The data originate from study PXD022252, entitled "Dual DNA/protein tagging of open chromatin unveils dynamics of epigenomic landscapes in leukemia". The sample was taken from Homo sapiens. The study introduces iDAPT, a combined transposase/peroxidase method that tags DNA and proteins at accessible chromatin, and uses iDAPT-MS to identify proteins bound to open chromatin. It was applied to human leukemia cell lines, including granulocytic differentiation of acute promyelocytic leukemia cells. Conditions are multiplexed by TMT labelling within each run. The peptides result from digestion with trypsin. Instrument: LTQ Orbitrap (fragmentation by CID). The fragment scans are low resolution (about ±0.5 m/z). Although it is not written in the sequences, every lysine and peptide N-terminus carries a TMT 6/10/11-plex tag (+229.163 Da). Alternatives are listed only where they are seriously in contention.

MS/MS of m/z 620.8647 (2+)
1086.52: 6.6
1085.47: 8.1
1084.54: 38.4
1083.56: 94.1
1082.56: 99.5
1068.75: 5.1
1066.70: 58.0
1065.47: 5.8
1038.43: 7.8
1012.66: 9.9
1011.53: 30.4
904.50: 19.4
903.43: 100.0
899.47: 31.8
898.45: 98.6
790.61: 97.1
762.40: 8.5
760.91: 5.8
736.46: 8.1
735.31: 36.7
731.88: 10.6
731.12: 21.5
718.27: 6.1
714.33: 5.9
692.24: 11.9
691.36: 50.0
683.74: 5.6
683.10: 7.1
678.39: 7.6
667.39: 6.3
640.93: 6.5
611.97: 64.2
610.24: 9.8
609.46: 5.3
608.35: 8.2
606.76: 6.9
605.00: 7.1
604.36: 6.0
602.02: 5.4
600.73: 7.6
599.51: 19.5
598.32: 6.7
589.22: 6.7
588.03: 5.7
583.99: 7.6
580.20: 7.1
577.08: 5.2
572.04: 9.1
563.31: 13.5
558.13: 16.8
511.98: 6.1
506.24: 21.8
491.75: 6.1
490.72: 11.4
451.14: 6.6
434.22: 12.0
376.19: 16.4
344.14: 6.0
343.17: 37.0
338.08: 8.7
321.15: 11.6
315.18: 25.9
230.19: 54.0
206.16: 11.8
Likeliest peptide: LYGQVLYR
Probability correct: 99%
Formula: C56[13C]4H94N13[15N]O14; Precursor error: -2.4 ppm; Peptide ends: one end was not made by the enzyme; Order not shown by the fragments: none
Fragment ions:
315.18: a1
321.15: y2-NH3
338.08: y2
343.17: b1
434.22: y3-NH3
451.14: y3
506.24: b2
563.31: b3
611.97: p-H2O²⁺
678.39: y5
691.36: b4
692.24: b4 M+1
718.27: y6-NH3
735.31: y6
736.46: y6 M+1
762.40: a5
898.45: y7
899.47: y7 M+1
903.43: b6
904.50: b6 M+1
1066.70: b7